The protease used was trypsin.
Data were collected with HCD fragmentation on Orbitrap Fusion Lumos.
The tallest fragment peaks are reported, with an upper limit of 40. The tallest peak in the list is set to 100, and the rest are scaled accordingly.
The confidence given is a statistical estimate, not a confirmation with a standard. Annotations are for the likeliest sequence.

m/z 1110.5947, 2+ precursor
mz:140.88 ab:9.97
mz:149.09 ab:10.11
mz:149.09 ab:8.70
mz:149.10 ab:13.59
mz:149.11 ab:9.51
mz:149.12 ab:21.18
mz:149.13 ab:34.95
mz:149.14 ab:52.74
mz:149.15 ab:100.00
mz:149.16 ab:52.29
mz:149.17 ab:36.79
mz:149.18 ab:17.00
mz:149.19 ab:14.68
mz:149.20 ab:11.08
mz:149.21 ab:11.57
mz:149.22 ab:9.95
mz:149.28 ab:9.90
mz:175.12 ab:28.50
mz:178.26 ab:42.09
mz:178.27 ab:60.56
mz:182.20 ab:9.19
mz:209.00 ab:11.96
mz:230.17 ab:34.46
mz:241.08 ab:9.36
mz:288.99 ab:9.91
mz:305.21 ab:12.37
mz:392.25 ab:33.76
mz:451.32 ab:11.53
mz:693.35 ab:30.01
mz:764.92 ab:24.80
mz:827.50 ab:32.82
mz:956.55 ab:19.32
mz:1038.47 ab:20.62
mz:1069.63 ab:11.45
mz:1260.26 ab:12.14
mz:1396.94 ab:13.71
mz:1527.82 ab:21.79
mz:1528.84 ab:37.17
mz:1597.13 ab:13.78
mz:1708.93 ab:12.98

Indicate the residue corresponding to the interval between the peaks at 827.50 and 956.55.
The interval measures 129.05 and matches glutamate (E), residue mass 129.04.

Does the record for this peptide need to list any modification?
Yes; a TMTpro tag on the N-terminus and a TMTpro tag on K12.

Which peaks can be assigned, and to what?
mz,ion
175.12,y1 +R
827.50,y4 +GYK(+304.21)
956.55,y5 +E
1069.63,y6 +L
1527.82,y10
392.25,b1 +(+304.21)-S
693.35,b3 +WD
1038.47,b6 +SEE
305.21,cleaved tag
1528.84,y10 iso1

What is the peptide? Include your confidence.
(+304.21)-SWDSEEILEGYK(+304.21)R, 0.99

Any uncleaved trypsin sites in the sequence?
Yes; the enzyme missed 1, after K12.

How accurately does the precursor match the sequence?
With a calculated m/z of 1110.5932, the error comes to +1.3 ppm.